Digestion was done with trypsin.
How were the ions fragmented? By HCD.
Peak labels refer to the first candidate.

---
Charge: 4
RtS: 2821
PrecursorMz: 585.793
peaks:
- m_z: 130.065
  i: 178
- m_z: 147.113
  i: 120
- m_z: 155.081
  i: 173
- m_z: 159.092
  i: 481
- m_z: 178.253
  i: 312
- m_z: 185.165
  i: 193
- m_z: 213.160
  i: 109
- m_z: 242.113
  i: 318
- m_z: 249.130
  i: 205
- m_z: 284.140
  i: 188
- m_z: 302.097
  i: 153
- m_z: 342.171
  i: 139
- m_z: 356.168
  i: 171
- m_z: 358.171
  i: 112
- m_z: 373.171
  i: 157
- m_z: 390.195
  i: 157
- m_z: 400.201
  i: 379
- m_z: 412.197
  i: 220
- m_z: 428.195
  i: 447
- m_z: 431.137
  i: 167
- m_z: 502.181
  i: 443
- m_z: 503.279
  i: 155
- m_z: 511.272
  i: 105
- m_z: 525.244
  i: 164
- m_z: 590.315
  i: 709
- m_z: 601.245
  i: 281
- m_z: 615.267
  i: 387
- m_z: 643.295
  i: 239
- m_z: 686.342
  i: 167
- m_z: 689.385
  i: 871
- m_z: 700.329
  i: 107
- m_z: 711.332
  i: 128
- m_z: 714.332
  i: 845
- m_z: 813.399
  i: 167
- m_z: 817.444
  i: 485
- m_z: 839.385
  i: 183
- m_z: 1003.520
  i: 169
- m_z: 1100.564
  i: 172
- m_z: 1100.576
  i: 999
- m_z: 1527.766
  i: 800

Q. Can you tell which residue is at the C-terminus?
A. Lysine, symbol K.

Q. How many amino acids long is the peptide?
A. 21 amino acid residues.

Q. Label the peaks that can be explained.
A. 147.11 y1, 390.20 y3, 503.28 y4, 590.32 y5, 689.39 y6, 817.44 y7, 1003.52 y8, 1100.58 y9, 1527.77 y13, 213.16 b2, 643.30 b6, 714.33 b7, 813.40 b8, 373.17 y3-NH3, 185.17 a2, 686.34 a7, 155.08 PG internal, 242.11 PGS internal, 284.14 WP internal, 302.10 N(+0.98)GE internal, 412.20 PWQ internal, 428.20 PGSW internal, 525.24 PGSWP internal, 159.09 imm W

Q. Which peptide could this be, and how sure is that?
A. IVN(+0.98)GEEAVPGSWPWQVSLQDK
Confidence: probable